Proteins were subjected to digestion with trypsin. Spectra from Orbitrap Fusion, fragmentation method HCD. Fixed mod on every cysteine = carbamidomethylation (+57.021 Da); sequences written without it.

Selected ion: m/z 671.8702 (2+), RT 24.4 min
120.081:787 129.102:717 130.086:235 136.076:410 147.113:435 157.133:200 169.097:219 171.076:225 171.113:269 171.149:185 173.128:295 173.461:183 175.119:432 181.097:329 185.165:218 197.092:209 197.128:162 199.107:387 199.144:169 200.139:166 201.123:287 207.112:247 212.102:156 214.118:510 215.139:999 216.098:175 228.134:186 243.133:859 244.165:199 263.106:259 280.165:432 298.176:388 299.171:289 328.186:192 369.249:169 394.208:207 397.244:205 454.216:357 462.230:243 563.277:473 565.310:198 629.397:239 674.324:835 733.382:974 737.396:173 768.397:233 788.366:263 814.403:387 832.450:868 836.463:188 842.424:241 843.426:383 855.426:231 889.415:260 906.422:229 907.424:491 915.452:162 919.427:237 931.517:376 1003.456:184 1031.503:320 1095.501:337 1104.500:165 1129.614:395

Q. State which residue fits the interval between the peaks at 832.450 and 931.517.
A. A difference of 99.067 is observed; it matches valine (V), residue mass 99.068.

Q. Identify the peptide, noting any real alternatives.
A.
1. VNPTVVGITGSNGK - 0.99

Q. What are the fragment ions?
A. 129.10 y1-H2O | 130.09 y1-NH3 | 147.11 y1 | 197.09 b2-NH3 | 214.12 b2 | 280.17 internal PTV-H2O | 298.18 internal PTV | 369.25 internal VVGI | 394.21 b4-H2O | 397.24 internal PTVV | 462.23 y5 | 563.28 y6 | 565.31 y12^2 | 733.38 y8 | 832.45 y9 | 931.52 y10 | 1129.61 y12

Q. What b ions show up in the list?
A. b2.